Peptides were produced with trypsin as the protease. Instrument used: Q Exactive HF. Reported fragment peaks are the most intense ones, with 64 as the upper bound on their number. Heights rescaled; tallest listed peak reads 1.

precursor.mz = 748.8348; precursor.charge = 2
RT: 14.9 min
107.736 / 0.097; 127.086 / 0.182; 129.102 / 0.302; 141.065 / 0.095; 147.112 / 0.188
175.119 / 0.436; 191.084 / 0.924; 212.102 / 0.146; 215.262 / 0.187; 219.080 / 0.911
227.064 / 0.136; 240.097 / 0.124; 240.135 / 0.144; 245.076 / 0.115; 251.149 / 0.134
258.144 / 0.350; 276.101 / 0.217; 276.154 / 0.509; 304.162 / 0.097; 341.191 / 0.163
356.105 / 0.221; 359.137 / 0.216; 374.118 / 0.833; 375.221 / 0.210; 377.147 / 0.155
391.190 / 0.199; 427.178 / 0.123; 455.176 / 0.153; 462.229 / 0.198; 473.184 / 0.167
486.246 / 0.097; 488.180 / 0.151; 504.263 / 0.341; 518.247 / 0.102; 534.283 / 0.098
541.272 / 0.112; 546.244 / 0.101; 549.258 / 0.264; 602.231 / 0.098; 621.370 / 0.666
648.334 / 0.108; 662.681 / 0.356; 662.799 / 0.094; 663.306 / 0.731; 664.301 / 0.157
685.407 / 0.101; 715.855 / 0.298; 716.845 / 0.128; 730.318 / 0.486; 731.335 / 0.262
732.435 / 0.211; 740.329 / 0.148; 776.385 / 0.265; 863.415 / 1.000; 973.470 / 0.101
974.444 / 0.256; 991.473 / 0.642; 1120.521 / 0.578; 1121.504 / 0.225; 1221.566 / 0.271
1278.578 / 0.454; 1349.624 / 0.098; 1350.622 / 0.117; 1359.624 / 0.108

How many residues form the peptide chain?
14 residues in total.

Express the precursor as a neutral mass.
It comes to 1495.655 Da, via (m/z − 1.00728) × 2.

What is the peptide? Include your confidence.
M[Oxidation]AGTEQSLNSASER (very strong)

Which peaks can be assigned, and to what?
y1 +R 175.12
y2 +E 304.16
y3 +S 391.19
y4 +A 462.23
y5 +S 549.26
y6 +N 663.31
y7 +L 776.39
y8 +S 863.42
y9 +Q 991.47
y10 +E 1120.52
y11 +T 1221.57
y12 +G 1278.58
y13 +A 1349.62
b2 +M[Oxidation]A 219.08
b3 +G 276.10
b4 +T 377.15
y9-H2O 973.47
y9-NH3 974.44
b3-CH4SO 212.10
b4-H2O 359.14
b5-H2O 488.18
a2 191.08
prec-NH3^2 740.33
y13 M+1 1350.62

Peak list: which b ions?
b2, b3 and b4.